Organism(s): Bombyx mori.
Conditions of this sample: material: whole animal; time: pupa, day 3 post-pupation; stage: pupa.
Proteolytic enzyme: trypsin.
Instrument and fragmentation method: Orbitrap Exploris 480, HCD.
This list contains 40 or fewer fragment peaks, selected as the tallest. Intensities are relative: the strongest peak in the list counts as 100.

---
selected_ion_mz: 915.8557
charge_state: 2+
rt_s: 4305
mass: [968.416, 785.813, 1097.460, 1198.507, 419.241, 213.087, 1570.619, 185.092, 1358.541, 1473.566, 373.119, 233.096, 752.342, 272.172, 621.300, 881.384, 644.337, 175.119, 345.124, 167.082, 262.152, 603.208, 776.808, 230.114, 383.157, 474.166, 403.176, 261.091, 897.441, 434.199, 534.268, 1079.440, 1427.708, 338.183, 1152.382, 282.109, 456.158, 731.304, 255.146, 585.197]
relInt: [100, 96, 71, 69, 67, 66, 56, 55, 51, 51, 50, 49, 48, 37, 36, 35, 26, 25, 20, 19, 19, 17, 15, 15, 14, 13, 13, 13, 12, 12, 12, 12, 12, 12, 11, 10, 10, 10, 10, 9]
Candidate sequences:
#1 EMPDC[+57.0215]TESEMSDFPR, probability 0.99
Intensity explained: 82%
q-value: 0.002
From protein: Secreted protein acidic and rich in cysteine (732958, Q1HPY3)
Position in protein: 180-194
Organism: Bombyx mori
What each peak is: y1+ 175.119 | PD-CO internal 185.092 | PD internal 213.087 | a2+ 233.096 | y2-NH3+ 255.146 | b2+ 261.091 | y2+ 272.172 | PDC[+57.0215] internal 373.119 | y3+ 419.241 | PDC[+57.0215]T internal 474.166 | y4+ 534.268 | PDC[+57.0215]TE internal 603.208 | y5+ 621.300 | y6+ 752.342 | y13-H2O++ 776.808 | y13++ 785.813 | y7+ 881.384 | y8+ 968.416 | y9-H2O+ 1079.440 | y9+ 1097.460 | y10+ 1198.507 | y11+ 1358.541 | y12+ 1473.566 | y13+ 1570.619